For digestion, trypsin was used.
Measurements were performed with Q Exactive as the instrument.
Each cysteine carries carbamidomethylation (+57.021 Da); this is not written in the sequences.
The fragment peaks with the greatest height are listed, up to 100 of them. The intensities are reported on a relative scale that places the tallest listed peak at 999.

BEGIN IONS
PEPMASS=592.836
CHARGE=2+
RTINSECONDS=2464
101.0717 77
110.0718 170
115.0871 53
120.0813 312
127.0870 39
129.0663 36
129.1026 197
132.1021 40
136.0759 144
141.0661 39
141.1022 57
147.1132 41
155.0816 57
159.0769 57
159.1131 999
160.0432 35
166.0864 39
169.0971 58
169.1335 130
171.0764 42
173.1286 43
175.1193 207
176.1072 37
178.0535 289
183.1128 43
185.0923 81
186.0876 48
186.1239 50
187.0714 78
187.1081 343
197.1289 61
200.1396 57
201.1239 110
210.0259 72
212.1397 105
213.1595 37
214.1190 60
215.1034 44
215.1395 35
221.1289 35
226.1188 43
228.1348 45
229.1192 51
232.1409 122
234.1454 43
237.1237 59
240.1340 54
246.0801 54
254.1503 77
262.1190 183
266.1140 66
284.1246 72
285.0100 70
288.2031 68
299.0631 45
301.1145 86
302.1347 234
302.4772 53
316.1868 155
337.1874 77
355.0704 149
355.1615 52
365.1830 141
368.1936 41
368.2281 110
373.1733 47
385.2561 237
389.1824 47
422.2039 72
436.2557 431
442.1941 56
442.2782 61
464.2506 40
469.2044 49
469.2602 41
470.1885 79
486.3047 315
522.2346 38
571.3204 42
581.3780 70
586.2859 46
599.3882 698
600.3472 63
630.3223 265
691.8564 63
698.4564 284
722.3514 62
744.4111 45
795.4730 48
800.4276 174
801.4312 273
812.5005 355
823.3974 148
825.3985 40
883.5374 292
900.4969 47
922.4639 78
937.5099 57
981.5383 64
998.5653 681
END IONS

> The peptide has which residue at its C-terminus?
Arginine, written R.

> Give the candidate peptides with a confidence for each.
SVDANVLTPIR
ID confidence: secure
Other candidates: none in contention

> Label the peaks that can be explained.
159.0769 DA-28 internal | 159.1131 a2 | 169.0971 b2-18 | 175.1193 y1 | 186.0876 AN internal | 186.1239 NV-28 internal | 187.0714 DA internal | 187.1081 b2 | 197.1289 LT-18 internal | 213.1595 VL internal | 214.1190 NV internal | 215.1034 VD internal | 215.1395 LT internal | 284.1246 b3-18 | 288.2031 y2 | 301.1145 DAN internal | 302.1347 b3 | 355.1615 b4-18 | 368.2281 y3-17 | 373.1733 b4 | 385.2561 y3 | 469.2044 b5-18 | 470.1885 b5-17 | 486.3047 y4 | 581.3780 y5-18 | 586.2859 b6 | 599.3882 y5 | 698.4564 y6 | 795.4730 y7-17 | 812.5005 y7 | 883.5374 y8 | 981.5383 y9-17 | 998.5653 y9

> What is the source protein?
Podocan (PODN, Q7Z5L7), residues 323 to 333.

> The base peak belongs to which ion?
Identity of m/z 159.1131: a2 - the first 2 residues (SV), charge 1+, minus CO.

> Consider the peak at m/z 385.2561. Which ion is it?
The peak at m/z 385.2561 is assigned to y3, which represents the last 3 residues (PIR), charge 1+.